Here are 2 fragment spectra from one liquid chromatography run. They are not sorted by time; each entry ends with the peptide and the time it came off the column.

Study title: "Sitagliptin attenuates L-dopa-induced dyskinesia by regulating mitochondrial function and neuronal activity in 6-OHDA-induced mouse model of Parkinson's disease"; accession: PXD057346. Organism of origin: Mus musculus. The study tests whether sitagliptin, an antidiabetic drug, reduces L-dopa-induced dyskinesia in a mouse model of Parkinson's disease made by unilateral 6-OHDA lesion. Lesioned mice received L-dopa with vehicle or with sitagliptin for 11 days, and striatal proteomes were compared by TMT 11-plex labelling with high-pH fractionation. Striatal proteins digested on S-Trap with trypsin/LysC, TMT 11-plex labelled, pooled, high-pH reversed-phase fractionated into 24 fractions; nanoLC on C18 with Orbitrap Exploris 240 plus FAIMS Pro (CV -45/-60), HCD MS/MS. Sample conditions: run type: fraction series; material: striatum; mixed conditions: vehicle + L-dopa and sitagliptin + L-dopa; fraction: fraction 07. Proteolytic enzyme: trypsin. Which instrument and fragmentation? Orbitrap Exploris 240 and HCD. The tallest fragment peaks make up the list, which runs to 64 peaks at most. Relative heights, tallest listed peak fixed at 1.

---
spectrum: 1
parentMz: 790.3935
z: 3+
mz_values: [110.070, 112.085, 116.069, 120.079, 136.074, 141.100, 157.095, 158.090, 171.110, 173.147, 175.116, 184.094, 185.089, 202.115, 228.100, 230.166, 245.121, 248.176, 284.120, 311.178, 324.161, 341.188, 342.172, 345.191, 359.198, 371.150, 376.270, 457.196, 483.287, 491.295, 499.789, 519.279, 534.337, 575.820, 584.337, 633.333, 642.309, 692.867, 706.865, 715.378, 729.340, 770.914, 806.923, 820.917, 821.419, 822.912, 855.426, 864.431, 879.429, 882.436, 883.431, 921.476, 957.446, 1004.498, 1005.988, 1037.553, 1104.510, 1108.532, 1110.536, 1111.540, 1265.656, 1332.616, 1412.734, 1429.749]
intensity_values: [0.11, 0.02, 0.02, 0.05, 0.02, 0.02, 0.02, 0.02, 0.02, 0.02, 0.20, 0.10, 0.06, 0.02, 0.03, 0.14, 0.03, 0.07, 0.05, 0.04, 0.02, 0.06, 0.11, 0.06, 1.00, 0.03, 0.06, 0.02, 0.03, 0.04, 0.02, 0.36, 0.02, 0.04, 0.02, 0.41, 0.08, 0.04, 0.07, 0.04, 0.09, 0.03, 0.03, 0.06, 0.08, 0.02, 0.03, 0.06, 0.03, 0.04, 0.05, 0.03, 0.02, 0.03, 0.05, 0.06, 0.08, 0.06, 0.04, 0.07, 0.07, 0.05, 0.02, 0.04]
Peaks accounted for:
| m/z | ion |
|---|---|
| 359.198 | y3 |
| 633.333 | b7++ |
| 519.279 | b5++ |
| 175.116 | y1 |
| 230.166 | cleaved tag |
| 342.172 | y3-NH3 |
| 729.340 | y7 |
| 821.419 | b9++ isotope |
| 642.309 | y6 |
| 1104.510 | y9 |
| 706.865 | b8++ |
| 1265.656 | b7 |
| 341.188 | y3-H2O |
| 1037.553 | b5 |
| 345.191 | b1 |
| 820.917 | b9++ |
| 185.089 | int(SP) |
| 864.431 | b10++ |
| 284.120 | int(PAD) |
| 1005.988 | b13++ |
| 1332.616 | y11 |
| 120.079 | immonium F |
| 575.820 | b6++ |
| 245.121 | y2-NH3 |
| 371.150 | int(SPAD) |
| 855.426 | b10-H2O++ |
| 157.095 | int(SP-CO) |
| 457.196 | y4-NH3 |
| 112.085 | immonium R-NH3 |
| 136.074 | immonium Y |
| 1412.734 | b8 |
| 158.090 | y1-NH3 |
| 957.446 | y8 |
Best hit: [+229.1629]-DGK[+229.1629]YDLDFK[+100.0160]SPADPSR - fairly confident
tR = 63.0 min

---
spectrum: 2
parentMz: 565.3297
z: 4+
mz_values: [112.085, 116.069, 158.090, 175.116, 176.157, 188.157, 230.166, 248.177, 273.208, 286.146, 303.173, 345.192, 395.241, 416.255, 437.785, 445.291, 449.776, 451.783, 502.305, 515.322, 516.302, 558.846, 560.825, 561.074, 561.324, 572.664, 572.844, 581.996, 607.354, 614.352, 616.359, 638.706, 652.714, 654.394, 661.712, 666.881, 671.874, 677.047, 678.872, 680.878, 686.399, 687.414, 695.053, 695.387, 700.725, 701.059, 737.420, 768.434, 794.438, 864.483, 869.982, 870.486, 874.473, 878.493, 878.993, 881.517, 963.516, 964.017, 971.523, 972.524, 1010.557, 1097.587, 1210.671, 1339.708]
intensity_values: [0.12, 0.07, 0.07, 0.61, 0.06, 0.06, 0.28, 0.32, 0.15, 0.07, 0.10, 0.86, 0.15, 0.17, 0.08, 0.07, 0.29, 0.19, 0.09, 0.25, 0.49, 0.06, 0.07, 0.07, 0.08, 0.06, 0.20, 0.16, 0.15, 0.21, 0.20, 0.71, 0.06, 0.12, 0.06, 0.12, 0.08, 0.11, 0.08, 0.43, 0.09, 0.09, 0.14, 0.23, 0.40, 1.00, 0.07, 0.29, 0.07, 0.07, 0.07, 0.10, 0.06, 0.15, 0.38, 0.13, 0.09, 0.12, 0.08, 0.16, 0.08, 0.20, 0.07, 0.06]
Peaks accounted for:
| m/z | ion |
|---|---|
| 345.192 | b1 |
| 638.706 | y14+++ |
| 175.116 | y1 |
| 516.302 | b5++ |
| 680.878 | b8++ |
| 768.434 | y6-NH3 |
| 449.776 | y7++ |
| 230.166 | cleaved tag |
| 515.322 | y4 |
| 614.352 | y10++ |
| 616.359 | b7++ |
| 572.844 | b6++ |
| 1097.587 | y9-NH3 |
| 451.783 | b4++ |
| 416.255 | y3 |
| 581.996 | b11+++ |
| 395.241 | b3++ |
| 607.354 | b7-H2O++ |
| 881.517 | y7-NH3 |
| 112.085 | immonium R-NH3 |
| 654.394 | y5-NH3 |
| 303.173 | y2 |
| 687.414 | int(SK[+229.1629]IE) |
| 1010.557 | y8-NH3 |
| 561.324 | precursor-NH3++++ isotope |
| 671.874 | b8-H2O++ |
| 678.872 | y11++ |
| 561.074 | precursor-NH3++++ |
| 737.420 | b9++ |
| 1210.671 | y10-NH3 |
| 794.438 | b10++ |
| 286.146 | y2-NH3 |
| 158.090 | y1-NH3 |
| 560.825 | precursor-H2O++++ |
| 445.291 | int(SK[+229.1629]) |
| 652.714 | b13+++ |
| 1339.708 | y11-NH3 |
Best hit: [+229.1629]-N[+0.9840]SK[+229.1629]IEISELNRVIQR - confident
tR = 63.5 min